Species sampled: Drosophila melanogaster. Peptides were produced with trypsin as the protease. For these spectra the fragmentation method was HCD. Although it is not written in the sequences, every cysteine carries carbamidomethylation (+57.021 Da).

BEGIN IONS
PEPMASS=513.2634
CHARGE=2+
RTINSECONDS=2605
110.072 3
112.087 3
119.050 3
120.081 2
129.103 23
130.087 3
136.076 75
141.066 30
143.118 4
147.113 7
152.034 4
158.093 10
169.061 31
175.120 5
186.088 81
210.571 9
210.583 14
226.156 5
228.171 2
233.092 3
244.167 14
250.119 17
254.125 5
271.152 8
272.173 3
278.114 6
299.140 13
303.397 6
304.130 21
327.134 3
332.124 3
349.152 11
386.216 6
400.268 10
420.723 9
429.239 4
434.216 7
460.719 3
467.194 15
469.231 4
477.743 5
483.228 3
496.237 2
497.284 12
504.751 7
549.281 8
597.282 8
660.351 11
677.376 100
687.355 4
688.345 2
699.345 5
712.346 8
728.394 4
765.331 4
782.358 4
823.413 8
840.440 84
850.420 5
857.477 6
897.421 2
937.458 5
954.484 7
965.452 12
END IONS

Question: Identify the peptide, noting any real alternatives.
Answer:
1) ANYYNRPK | 0.99

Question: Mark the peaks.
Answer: imm. R-NH3 112.087; y1-H2O 129.103; y1-NH3 130.087; imm. Y 136.076; y1 147.113; a2 158.093; b2-NH3 169.061; b2 186.088; y2-H2O 226.156; y2 244.167; internal NY-CO 250.119; internal NR 271.152; internal NY 278.114; internal YY-CO 299.140; internal YY 327.134; b3-NH3 332.124; b3 349.152; y3 400.268; y6^2+ 420.723; internal YNR 434.216; y7-NH3^2+ 469.231; y7^2+ 477.743; y4-NH3 497.284; prec-NH3^2+ 504.751; internal YYNR 597.282; y5-NH3 660.351; y5 677.376; b6-NH3 765.331; b6 782.358; y6-NH3 823.413; y6 840.440; y7-NH3 937.458; y7 954.484